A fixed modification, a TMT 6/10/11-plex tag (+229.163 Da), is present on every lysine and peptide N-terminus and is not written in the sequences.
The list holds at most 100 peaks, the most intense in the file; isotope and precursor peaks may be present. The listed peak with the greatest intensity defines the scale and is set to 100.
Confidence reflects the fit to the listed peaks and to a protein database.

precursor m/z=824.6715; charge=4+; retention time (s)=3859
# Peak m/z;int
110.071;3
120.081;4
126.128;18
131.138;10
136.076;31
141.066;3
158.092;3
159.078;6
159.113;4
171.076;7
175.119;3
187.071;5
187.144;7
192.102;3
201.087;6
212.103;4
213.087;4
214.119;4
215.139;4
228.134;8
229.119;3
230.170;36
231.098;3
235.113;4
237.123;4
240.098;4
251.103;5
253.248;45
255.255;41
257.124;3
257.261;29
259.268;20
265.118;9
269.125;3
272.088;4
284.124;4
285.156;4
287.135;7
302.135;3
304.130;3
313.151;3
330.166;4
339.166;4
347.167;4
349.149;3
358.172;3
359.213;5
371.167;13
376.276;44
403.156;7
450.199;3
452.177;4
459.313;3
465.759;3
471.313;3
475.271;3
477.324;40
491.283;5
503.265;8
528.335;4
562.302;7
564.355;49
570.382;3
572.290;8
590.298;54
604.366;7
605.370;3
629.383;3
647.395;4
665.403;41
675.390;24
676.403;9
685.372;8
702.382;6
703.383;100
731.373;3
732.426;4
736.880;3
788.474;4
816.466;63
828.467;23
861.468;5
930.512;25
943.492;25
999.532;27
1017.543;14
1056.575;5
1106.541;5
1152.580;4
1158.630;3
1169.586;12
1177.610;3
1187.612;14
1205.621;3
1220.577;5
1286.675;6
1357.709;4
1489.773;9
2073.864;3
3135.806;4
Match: EGSSIINSTSVNAYTGQAETLDYTSTK (firm)
Mods: only the fixed ones | Elemental formula: C135[13C]8H229N33[15N]2O53 | Intensity explained: 71% | Backbone bonds with an ion: 18 of 26 | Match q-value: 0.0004 | Protein match: NADPH-dependent aldehyde reductase 1 (KIW84_040221, A0A9D4X4R2) | Protein positions: 175-201 | Species: Pisum sativum | Precursor neutral mass: 3294.657 Da | Stretches of unproven order: G2-S3, T9-S10, V11-A13, Y14-Q17, E19-T20
Matched peaks: 126.128 (reporter ion), 131.138 (reporter ion), 136.076 (imm Y), 141.066 (TG-H2O internal), 159.078 (TG internal), 187.144 (TL-CO internal), 201.087 (AE internal), 213.087 (ET-H2O internal), 214.119 (VN internal), 215.139 (TL internal), 228.134 (IN internal), 229.119 (LD internal), 230.170 (tag ion), 231.098 (ET internal), 237.123 (YT-CO internal), 257.124 (GQA internal), 265.118 (YT internal), 269.125 (TGQ-H2O internal), 284.124 (AET-H2O internal), 285.156 (VNA internal), 287.135 (TGQ internal), 302.135 (AET internal), 330.166 (TLD internal), 349.149 (NAY internal), 358.172 (TGQA internal), 359.213 (b1+), 376.276 (y1+), 450.199 (NAYT internal), 459.313 (y2-H2O+), 475.271 (a3+), 477.324 (y2+), 503.265 (b3+), 562.302 (a4+), 564.355 (y3+), 572.290 (b4-H2O+), 590.298 (b4+), 647.395 (y4-H2O+), 665.403 (y4+), 675.390 (a5+), 685.372 (b5-H2O+), 703.383 (b5+), 788.474 (a6+), 816.466 (b6+), 828.467 (y5+), 930.512 (b7+), 943.492 (y6+), 999.532 (b8-H2O+), 1017.543 (b8+), 1056.575 (y7+), 1187.612 (b10-H2O+), 1205.621 (b10+), 1286.675 (y9+), 1357.709 (y10+), 1489.773 (b13+)

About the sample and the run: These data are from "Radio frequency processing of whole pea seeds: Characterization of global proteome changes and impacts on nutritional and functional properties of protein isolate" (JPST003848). In terms of species, the sample is from Lathyrus oleraceus subsp. oleraceus. The sample: material: seed protein isolate. The enzyme used for digestion was trypsin. Measured on Q Exactive.